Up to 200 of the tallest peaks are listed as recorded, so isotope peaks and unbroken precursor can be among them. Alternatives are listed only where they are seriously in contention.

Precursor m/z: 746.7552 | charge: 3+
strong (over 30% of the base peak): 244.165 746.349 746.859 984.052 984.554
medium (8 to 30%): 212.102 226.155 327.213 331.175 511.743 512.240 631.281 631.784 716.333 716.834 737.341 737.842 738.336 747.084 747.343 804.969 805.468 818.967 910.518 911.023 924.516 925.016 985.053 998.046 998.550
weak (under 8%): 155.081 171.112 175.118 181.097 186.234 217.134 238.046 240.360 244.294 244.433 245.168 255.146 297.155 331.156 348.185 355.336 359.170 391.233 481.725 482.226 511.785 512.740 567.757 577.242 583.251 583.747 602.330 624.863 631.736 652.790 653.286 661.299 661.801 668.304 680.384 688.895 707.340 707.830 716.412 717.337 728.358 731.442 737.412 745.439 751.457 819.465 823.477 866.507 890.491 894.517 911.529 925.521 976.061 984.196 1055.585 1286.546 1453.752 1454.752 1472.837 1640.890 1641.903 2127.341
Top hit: VARPAQLSAPTRQLFPGGFPK
ID confidence: fairly high, 90%
PTMs: none; Molecular formula: C103H164N30O26; Mass error: +0.2 ppm; Matched intensity: 27%; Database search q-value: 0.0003; Protein match: Collagen type XI alpha 2 chain (Col11a2, A0ABK0M6S3); Order not shown by the fragments: V1-A2, P4-S8, P10-R12, L14-F15, P16-G18, P20-K21
Explained peaks: 244.165 = y2, 924.516 = b18++, 226.155 = y2-H2O, 998.550 = b19++ isotope, 998.046 = b19++, 925.016 = b18++ isotope, 327.213 = b3, 818.967 = b15++, 212.102 = internal PGG, 819.465 = b15++ isotope, 894.517 = b9, 624.863 = b12++, 171.112 = b2, 297.155 = internal PAQ, 602.330 = y6, 245.168 = y2 isotope, 925.521 = b18++ 2nd isotope, 680.384 = b13-NH3++, 391.233 = y3, 688.895 = b13++, 359.170 = internal FPGG, 1472.837 = b14-NH3, 823.477 = b8

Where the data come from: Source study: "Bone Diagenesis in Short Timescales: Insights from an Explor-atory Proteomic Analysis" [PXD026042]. Taxonomy: Rattus rattus. The sample: material: limb bone; extract: acid-insoluble guanidine hydrochloride extract. Protease used: trypsin. Spectra were acquired on Q Exactive HF.